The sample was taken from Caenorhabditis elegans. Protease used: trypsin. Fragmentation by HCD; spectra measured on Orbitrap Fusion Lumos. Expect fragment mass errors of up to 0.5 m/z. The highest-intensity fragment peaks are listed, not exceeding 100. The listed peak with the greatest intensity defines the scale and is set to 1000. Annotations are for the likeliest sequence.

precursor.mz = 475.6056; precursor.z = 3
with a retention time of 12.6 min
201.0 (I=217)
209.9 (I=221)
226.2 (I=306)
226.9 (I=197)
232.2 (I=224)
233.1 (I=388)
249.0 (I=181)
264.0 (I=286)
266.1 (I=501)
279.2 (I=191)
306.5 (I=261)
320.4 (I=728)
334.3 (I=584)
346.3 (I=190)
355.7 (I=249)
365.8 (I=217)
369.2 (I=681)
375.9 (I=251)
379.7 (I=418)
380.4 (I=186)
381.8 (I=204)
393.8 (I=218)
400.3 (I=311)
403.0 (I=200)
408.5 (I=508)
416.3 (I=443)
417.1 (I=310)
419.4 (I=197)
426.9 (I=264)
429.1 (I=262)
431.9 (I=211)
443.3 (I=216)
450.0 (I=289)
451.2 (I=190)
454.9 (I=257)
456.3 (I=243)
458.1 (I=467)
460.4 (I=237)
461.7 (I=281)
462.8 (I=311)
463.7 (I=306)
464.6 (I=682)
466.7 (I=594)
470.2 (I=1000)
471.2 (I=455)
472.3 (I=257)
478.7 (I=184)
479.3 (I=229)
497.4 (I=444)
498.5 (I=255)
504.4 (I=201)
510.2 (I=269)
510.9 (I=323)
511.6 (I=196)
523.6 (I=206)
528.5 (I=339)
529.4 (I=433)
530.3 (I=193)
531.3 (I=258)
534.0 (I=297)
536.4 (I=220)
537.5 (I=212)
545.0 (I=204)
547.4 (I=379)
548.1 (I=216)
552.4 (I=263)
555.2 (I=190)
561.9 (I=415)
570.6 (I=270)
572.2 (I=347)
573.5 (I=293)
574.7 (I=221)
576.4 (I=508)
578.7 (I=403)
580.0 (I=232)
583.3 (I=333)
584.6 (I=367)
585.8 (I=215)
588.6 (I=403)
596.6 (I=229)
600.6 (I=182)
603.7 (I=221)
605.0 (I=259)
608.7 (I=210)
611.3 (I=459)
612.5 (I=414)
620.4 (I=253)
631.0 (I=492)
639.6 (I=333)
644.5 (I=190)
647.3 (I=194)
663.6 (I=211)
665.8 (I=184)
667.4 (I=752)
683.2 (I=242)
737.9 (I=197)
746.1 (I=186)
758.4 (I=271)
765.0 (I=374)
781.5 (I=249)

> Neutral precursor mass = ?
1423.795 Da, the result of (m/z minus 1.00728) times 3.

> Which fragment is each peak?
mz,ion
232.2,y2
233.1,a2
306.5,y5^2+
334.3,b5^2+
369.2,y3
379.7,y6^2+
464.6,b7^2+
497.4,y4
583.3,y9^2+
611.3,y5
639.6,y10^2+
667.4,b5
758.4,y6

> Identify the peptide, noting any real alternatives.
FIRIHFNKHGR
Confidence in the match: very high

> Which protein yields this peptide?
Myosin-4 (unc-54, P02566), residues 245 to 255.

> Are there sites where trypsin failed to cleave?
2: after R3 and K8.